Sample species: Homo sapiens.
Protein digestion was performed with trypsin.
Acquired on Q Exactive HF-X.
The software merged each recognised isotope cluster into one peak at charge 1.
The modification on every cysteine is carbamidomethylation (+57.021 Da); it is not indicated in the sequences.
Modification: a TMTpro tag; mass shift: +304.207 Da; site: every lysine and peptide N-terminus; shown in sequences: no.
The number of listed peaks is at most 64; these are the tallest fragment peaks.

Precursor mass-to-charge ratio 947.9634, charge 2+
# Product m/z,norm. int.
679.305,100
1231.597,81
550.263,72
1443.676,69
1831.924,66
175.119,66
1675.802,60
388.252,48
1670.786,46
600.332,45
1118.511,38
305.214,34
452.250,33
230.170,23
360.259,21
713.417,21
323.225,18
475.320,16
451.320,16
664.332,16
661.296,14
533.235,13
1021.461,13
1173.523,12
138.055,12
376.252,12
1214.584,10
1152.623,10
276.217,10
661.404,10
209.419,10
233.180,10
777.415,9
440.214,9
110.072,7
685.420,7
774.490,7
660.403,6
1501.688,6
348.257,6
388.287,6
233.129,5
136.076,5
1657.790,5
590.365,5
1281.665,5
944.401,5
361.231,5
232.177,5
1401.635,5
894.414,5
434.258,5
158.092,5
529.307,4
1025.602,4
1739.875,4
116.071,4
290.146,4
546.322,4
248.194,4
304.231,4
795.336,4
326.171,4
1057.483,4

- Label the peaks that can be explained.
  175.119	y1+
290.146	y2+
550.263	y4+
679.305	y5+
1021.461	y9+
1118.511	y10+
1231.597	y11+
1443.676	y13+
452.250	b1+
664.332	b3+
777.415	b4+
158.092	y1-NH3+
533.235	y4-NH3+
661.296	y5-H2O+
600.332	b3-CH4SO+
713.417	b4-CH4SO+
1152.623	b9-CH4SO+
1281.665	b10-CH4SO+
326.171	internal PDL
440.214	internal PGAVD
136.076	Y immonium
305.214	tag ion

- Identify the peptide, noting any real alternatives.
  M[Oxidation]PDLPGAVDEPYDR
Probability correct: 99%

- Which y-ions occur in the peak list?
  y1, y2, y4, y5, y9, y10, y11 and y13.

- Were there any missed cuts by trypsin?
  Zero.

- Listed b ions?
  b1, b3 and b4.